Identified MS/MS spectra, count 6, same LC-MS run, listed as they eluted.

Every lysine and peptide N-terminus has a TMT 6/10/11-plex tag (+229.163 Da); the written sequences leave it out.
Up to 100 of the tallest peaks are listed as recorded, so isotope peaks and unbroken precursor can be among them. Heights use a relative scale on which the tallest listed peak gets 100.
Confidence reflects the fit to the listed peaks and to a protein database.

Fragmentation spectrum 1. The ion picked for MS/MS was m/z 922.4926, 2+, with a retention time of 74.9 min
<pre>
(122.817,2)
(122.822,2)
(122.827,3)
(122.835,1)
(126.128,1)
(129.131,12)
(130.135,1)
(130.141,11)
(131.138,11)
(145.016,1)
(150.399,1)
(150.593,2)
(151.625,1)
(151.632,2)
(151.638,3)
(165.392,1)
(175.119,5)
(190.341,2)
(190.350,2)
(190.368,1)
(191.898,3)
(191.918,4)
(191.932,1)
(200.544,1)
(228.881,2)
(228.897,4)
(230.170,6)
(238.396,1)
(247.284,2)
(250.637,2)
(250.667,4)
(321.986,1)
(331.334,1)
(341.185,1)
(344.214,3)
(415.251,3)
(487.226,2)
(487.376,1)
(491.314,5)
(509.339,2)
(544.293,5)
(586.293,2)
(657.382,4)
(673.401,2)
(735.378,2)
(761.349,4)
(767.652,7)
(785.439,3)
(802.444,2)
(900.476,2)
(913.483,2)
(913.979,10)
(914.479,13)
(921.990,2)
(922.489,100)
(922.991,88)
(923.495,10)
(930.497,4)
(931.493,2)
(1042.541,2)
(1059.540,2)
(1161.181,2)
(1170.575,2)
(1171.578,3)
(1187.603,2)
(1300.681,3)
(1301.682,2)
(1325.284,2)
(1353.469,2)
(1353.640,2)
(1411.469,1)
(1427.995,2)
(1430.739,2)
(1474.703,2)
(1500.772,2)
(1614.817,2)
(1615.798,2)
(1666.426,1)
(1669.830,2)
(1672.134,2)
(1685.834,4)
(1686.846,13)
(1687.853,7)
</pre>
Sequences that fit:
1. NAELQEQELNATVR (99%)
Mass error: +3.7 ppm | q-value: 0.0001 | Measured neutral mass: 1842.971 Da | Residues whose order the peaks leave open: L9-V13
Marked peaks: 175.12 is y_1; 673.40 is y_6; 802.44 is y_7; 930.50 is y_8; 1059.54 is y_9; 1187.60 is y_10; 1300.68 is y_11; 1500.77 is y_13; 344.21 is b_1; 415.25 is b_2; 544.29 is b_3; 657.38 is b_4; 785.44 is b_5; 914.48 is b_6; 1042.54 is b_7; 1171.58 is b_8; 1170.58 is y_10-17; 913.48 is parent-18^2; 913.98 is parent-17^2; 922.49 is parent^2; 230.17 is cleaved tag; 126.13 is reporter; 129.13 is reporter; 130.14 is reporter; 130.14 is reporter; 131.14 is reporter; 922.99 is parent^2 iso1; 923.50 is parent^2 iso2; 931.49 is y_8 iso1; 1301.68 is y_11 iso1

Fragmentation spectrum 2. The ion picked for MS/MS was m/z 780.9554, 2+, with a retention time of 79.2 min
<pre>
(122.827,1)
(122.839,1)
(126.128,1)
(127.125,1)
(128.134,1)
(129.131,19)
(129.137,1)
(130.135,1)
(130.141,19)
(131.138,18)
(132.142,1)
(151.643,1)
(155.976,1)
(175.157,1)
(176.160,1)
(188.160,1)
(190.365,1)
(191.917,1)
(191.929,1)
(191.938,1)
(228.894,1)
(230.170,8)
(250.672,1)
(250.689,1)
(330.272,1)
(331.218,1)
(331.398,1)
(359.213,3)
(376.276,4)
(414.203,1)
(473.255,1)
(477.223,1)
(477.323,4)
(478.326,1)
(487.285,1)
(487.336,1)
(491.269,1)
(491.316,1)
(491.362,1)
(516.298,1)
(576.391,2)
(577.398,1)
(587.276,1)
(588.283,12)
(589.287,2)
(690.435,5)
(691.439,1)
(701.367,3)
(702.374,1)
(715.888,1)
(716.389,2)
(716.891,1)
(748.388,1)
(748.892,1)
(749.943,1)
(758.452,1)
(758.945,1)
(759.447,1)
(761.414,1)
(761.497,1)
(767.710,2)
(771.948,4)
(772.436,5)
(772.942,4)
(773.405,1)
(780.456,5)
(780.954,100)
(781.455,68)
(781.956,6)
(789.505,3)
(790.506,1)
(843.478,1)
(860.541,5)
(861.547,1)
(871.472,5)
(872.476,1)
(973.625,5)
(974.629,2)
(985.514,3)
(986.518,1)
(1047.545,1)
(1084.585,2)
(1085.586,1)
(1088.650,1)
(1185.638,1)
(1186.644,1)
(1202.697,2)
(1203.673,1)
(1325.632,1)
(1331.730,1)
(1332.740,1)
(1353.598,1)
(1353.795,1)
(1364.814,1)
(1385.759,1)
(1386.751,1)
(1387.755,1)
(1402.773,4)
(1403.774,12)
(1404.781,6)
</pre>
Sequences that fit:
1. ENDIAVNVTK (99%)
Mass error: +2.4 ppm | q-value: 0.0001 | Measured neutral mass: 1559.896 Da | Residues whose order the peaks leave open: none
Marked peaks: 376.28 is y_1; 477.32 is y_2; 576.39 is y_3; 690.44 is y_4; 789.51 is y_5; 860.54 is y_6; 973.63 is y_7; 1088.65 is y_8; 1202.70 is y_9; 359.21 is b_1; 473.26 is b_2; 588.28 is b_3; 701.37 is b_4; 871.47 is b_6; 985.51 is b_7; 1084.59 is b_8; 1185.64 is b_9; 331.22 is a_1; 843.48 is a_6; 771.95 is parent-18^2; 772.44 is parent-17^2; 780.95 is parent^2; 230.17 is cleaved tag; 126.13 is reporter; 127.13 is reporter; 128.13 is reporter; 129.13 is reporter; 129.14 is reporter; 130.14 is reporter; 130.14 is reporter; 131.14 is reporter; 132.14 is reporter iso1; 478.33 is y_2 iso1; 577.40 is y_3 iso1; 589.29 is b_3 iso1; 691.44 is y_4 iso1; 702.37 is b_4 iso1; 772.94 is parent-17^2 iso1; 781.46 is parent^2 iso1; 781.96 is parent^2 iso2; 790.51 is y_5 iso1; 861.55 is y_6 iso1; 872.48 is b_6 iso1; 974.63 is y_7 iso1; 986.52 is b_7 iso1; 1085.59 is b_8 iso1; 1186.64 is b_9 iso1

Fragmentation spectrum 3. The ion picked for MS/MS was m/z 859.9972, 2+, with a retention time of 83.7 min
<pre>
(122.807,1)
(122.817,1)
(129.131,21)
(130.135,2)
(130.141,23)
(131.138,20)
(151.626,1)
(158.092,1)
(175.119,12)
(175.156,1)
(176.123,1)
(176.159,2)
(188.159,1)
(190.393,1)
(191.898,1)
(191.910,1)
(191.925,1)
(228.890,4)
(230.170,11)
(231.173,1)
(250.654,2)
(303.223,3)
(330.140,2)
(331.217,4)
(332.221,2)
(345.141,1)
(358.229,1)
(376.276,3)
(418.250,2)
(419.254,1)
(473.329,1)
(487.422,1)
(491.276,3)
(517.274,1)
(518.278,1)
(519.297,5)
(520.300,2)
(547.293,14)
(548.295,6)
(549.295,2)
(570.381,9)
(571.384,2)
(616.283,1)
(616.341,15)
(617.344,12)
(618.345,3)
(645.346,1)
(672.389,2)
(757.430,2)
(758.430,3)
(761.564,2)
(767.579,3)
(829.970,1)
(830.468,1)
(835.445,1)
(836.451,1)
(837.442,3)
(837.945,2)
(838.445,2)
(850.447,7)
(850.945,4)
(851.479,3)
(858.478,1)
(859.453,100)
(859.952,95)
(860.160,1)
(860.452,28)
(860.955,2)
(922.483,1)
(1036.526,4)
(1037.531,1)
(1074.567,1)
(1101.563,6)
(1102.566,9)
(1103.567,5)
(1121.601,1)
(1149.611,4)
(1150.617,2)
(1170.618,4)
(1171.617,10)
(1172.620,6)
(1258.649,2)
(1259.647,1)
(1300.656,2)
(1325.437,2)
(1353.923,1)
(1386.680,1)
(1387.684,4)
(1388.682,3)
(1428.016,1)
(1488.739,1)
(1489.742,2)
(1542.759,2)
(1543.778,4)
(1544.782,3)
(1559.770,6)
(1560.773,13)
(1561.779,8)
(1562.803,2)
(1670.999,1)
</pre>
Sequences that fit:
1. QSLNYSNLPPK (90%)
Mass error: +1.7 ppm | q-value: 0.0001 | Measured neutral mass: 1717.980 Da | Residues whose order the peaks leave open: S2-N4
Marked peaks: 376.28 is y_1; 473.33 is y_2; 570.38 is y_3; 358.23 is b_1; 672.39 is b_4; 835.45 is b_5; 922.48 is b_6; 1036.53 is b_7; 1149.61 is b_8; 851.48 is parent-17^2; 230.17 is cleaved tag; 129.13 is reporter; 130.14 is reporter; 130.14 is reporter; 131.14 is reporter; 231.17 is cleaved tag iso1; 571.38 is y_3 iso1; 1037.53 is b_7 iso1; 1150.62 is b_8 iso1
Further peaks fit a co-eluting peptide: TSEPLTGADVGIGDR (2+), giving 175.12 is y_1; 418.25 is b_2; 517.27 is y_5; 547.29 is b_3; 616.34 is y_6; 757.43 is b_5; 858.48 is b_6; 1101.56 is b_9; 1170.62 is y_12; 1386.68 is y_14

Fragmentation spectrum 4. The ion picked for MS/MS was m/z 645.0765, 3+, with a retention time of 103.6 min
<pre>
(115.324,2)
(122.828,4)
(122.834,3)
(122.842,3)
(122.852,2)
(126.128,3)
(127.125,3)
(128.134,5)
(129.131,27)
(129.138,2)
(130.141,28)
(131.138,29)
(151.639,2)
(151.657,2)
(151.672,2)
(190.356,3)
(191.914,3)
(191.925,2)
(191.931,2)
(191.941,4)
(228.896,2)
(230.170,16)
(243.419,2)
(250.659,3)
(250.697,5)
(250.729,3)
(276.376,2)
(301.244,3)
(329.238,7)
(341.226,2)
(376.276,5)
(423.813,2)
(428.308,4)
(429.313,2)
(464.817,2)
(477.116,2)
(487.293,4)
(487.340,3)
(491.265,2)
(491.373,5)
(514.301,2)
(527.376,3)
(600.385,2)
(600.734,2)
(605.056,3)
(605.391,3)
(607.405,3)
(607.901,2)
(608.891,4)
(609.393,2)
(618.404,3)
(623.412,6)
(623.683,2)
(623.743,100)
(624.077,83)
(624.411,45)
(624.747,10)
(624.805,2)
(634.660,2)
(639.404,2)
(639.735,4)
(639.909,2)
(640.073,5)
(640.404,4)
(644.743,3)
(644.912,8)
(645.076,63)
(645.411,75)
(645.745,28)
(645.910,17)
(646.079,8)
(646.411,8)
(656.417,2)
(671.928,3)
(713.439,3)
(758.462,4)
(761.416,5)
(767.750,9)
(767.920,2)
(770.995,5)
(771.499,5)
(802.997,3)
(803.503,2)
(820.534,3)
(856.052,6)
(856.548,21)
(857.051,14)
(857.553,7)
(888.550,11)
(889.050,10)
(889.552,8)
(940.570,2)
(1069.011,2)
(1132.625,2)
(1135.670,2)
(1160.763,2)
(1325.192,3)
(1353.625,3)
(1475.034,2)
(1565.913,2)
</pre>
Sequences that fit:
1. VVVEGINM[+15.9949]IKK (90%)
Mass error: +1.4 ppm | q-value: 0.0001 | Organism: Lacticaseibacillus rhamnosus | Measured neutral mass: 1932.208 Da | Residues whose order the peaks leave open: I6-N7, I9-K10
Marked peaks: 376.28 is y_1; 423.81 is y_3^2; 639.40 is y_7^2; 803.00 is y_10^2; 329.24 is b_1; 428.31 is b_2; 527.38 is b_3; 656.42 is b_4; 713.44 is b_5; 940.57 is b_7; 607.41 is y_7-64^2; 771.00 is y_10-64^2; 301.24 is a_1; 623.74 is parent-64^3; 645.08 is parent^3; 230.17 is cleaved tag; 126.13 is reporter; 127.13 is reporter; 128.13 is reporter; 129.13 is reporter; 129.14 is reporter; 130.14 is reporter; 131.14 is reporter; 429.31 is b_2 iso1; 607.90 is y_7-64^2 iso1; 624.08 is parent-64^3 iso1; 624.41 is parent-64^3 iso2; 624.75 is parent-64^3 iso3; 639.91 is y_7^2 iso1; 645.41 is parent^3 iso1; 645.75 is parent^3 iso2; 646.08 is parent^3 iso3; 771.50 is y_10-64^2 iso1; 803.50 is y_10^2 iso1

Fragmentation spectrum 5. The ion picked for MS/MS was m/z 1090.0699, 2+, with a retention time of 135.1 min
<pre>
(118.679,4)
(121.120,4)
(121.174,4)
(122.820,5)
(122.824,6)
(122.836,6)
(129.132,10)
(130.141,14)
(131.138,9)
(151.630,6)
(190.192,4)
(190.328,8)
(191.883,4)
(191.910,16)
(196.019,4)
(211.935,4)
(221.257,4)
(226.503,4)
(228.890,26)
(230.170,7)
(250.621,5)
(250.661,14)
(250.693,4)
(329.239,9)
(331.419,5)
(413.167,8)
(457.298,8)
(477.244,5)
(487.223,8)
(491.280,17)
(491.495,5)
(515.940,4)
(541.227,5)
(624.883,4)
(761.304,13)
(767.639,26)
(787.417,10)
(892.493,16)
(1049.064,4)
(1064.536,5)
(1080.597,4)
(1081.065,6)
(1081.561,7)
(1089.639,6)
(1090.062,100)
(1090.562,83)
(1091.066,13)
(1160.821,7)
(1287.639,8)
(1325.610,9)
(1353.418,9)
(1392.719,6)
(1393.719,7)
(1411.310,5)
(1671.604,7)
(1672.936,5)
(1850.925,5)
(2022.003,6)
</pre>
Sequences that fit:
1. VQSQDTGAVGDALTSLMTR (90%)
Mass error: +4.5 ppm | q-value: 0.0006 | Measured neutral mass: 2178.125 Da | Residues whose order the peaks leave open: S3-D5, T6-V9, G10-D11, A12-R19
Marked peaks: 892.49 is y_8; 1064.54 is y_10; 1392.72 is y_14; 329.24 is b_1; 457.30 is b_2; 787.42 is b_5; 1287.64 is b_11; 1081.07 is parent-18^2; 1090.06 is parent^2; 230.17 is cleaved tag; 129.13 is reporter; 130.14 is reporter; 131.14 is reporter; 1081.56 is parent-18^2 iso1; 1090.56 is parent^2 iso1; 1091.07 is parent^2 iso2; 1393.72 is y_14 iso1

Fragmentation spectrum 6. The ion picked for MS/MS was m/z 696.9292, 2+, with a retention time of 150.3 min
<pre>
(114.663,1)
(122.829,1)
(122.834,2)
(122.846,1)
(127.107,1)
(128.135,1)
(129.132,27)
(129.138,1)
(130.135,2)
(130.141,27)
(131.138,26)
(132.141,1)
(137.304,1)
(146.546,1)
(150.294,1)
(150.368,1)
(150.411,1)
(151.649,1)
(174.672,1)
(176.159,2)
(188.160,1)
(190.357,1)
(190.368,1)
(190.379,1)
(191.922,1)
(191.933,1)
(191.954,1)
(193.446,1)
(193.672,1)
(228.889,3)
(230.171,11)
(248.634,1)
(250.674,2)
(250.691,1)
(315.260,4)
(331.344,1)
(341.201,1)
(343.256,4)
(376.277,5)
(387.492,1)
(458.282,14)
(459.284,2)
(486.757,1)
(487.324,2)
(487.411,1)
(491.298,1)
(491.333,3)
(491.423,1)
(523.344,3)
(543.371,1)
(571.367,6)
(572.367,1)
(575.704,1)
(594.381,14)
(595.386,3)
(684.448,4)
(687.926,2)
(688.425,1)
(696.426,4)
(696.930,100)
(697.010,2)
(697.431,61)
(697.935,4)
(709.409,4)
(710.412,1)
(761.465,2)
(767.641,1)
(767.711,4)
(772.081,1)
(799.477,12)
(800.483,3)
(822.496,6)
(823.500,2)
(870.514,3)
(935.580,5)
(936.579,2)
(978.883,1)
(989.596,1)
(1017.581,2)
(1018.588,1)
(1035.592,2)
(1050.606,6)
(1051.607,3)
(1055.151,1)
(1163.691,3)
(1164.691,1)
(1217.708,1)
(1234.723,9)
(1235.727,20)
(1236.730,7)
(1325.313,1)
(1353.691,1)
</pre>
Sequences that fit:
1. LDILDAFK (99%)
Mass error: +0.6 ppm | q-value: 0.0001 | Organism: Lacticaseibacillus rhamnosus | Measured neutral mass: 1391.844 Da | Residues whose order the peaks leave open: none
Marked peaks: 376.28 is y_1; 523.34 is y_2; 594.38 is y_3; 709.41 is y_4; 822.50 is y_5; 935.58 is y_6; 1050.61 is y_7; 343.26 is b_1; 458.28 is b_2; 571.37 is b_3; 684.45 is b_4; 799.48 is b_5; 870.51 is b_6; 1017.58 is b_7; 315.26 is a_1; 543.37 is a_3; 687.93 is parent-18^2; 696.93 is parent^2; 230.17 is cleaved tag; 128.14 is reporter; 129.13 is reporter; 129.14 is reporter; 130.14 is reporter; 130.14 is reporter; 131.14 is reporter; 132.14 is reporter iso1; 459.28 is b_2 iso1; 572.37 is b_3 iso1; 595.39 is y_3 iso1; 688.43 is parent-18^2 iso1; 697.43 is parent^2 iso1; 697.94 is parent^2 iso2; 710.41 is y_4 iso1; 800.48 is b_5 iso1; 823.50 is y_5 iso1; 936.58 is y_6 iso1; 1018.59 is b_7 iso1; 1051.61 is y_7 iso1

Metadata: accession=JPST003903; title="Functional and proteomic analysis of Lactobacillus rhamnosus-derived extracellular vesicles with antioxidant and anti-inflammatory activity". The sample comes from Lacticaseibacillus rhamnosus. Protein digestion was performed with trypsin. Fragmented by HCD.